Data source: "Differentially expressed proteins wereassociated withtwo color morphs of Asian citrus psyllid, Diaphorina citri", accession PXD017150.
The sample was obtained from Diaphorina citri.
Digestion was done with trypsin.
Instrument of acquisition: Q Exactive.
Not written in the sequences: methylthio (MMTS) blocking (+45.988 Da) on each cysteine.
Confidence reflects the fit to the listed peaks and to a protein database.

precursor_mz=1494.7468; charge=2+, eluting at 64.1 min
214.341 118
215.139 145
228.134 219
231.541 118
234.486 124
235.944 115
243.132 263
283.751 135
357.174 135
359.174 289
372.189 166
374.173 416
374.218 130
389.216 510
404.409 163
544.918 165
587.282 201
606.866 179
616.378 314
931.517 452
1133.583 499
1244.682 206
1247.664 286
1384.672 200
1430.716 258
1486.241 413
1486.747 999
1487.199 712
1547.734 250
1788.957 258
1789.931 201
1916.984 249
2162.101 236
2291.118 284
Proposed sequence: EIMVQVEEDQTQIQALSDSLDKVNQK
Estimated confidence: 60%
Other possibilities: another sequence or form, probability 40%
Assignments:
214.341 118 none
215.139 145 a2
228.134 219 none
231.541 118 none
234.486 124 none
235.944 115 none
243.132 263 b2
283.751 135 none
357.174 135 int(QVE)
359.174 289 int(MVQ)
372.189 166 y3-NH3
374.173 416 b3
374.218 130 none
389.216 510 y3
404.409 163 none
544.918 165 none
587.282 201 none
606.866 179 none
616.378 314 y5
931.517 452 y8
1133.583 499 y10
1244.682 206 none
1247.664 286 none
1384.672 200 none
1430.716 258 none
1486.241 413 precursor-NH3++
1486.747 999 precursor-NH3++ 13C
1487.199 712 none
1547.734 250 none
1788.957 258 none
1789.931 201 none
1916.984 249 none
2162.101 236 none
2291.118 284 none